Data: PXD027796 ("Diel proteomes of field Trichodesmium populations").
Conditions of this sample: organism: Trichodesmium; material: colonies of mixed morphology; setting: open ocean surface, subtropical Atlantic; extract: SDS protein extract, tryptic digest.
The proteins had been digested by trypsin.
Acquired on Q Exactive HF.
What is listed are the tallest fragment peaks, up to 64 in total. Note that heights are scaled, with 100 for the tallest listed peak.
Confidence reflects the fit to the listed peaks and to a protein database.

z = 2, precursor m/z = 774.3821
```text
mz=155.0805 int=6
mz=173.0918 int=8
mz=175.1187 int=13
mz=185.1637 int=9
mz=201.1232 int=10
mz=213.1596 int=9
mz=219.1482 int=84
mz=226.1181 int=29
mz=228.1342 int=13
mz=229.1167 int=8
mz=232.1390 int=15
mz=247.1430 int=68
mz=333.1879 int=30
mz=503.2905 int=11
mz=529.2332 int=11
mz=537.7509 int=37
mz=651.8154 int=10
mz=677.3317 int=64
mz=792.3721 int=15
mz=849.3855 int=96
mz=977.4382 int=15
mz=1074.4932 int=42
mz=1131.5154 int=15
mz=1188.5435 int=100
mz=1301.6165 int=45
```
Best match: FVIGGPQGDC(pam)GLTGR [0.90]
Molecular formula: C66H106N20O21S
Theoretical neutral mass: 1546.7562 Da
Precursor mass error: -4.2 ppm
Backbone bonds with an ion: 12 of 14
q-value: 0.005
Residues whose order the peaks leave open: F1-V2, G11-L12
Peak assignments:
  175.1187 y1
  232.1390 y2
  333.1879 y3
  503.2905 y5
  677.3317 y6
  792.3721 y7
  849.3855 y8
  977.4382 y9
  1074.4932 y10
  537.7509 y10²⁺
  1131.5154 y11
  1188.5435 y12
  1301.6165 y13
  247.1430 b2
  529.2332 y10-NH3²⁺
  219.1482 a2
  155.0805 int GP
  185.1637 int VI-CO
  213.1596 int VI
  226.1181 int PQ
  228.1342 int IGG